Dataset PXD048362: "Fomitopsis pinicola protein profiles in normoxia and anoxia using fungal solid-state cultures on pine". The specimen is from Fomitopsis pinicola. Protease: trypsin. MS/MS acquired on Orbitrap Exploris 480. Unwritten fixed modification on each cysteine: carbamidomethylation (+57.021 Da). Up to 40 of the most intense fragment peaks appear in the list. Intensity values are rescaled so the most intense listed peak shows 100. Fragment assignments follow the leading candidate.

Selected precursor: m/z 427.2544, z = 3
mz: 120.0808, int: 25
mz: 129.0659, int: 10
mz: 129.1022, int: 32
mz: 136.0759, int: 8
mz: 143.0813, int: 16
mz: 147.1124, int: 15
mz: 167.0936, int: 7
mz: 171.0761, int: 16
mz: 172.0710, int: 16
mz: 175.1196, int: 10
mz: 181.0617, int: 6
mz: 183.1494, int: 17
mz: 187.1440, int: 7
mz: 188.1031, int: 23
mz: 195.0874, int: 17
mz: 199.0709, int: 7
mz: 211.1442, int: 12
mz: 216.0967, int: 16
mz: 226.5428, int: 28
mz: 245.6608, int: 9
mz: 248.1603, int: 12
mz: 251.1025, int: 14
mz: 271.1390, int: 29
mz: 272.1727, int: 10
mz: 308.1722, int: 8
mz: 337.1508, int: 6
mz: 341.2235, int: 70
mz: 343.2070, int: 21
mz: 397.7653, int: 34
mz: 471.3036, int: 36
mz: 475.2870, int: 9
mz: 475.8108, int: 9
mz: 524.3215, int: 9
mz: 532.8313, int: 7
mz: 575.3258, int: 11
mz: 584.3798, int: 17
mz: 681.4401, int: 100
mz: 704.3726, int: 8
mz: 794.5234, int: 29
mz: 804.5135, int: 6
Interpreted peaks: y1 +R 175.1196; y2 +P 272.1727; y3 +A 343.2070; y4 +K 471.3036; y6 +PL 681.4401; y6(2+) 341.2235; y7 +L 794.5234; y7(2+) 397.7653; y9(2+) +GV 475.8108; y10(2+) +N 532.8313; b2 +NT 216.0967; y10-17(2+) 524.3215; b2-17 199.0709; a2 188.1031; internal-NG 172.0710; internal-LP-28 183.1494; internal-LP 211.1442; internal-NGV 271.1390
Potential peptides:
#1 NTNGVLPLKAPR (99%)
Theoretical neutral mass: 1278.7408 Da | Precursor mass error: +0.4 ppm | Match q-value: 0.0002 | Precursor neutral mass: 1278.741 Da | Order taken from the database: N1-T2, G4-V5, P7-L8
Looks chimeric with: LGHPLGEVNITK/3 at m/z 426.58, with y1 147.1124; y2 248.1603; b3 308.1722; y4 475.2870; b6 575.3258; b7 704.3726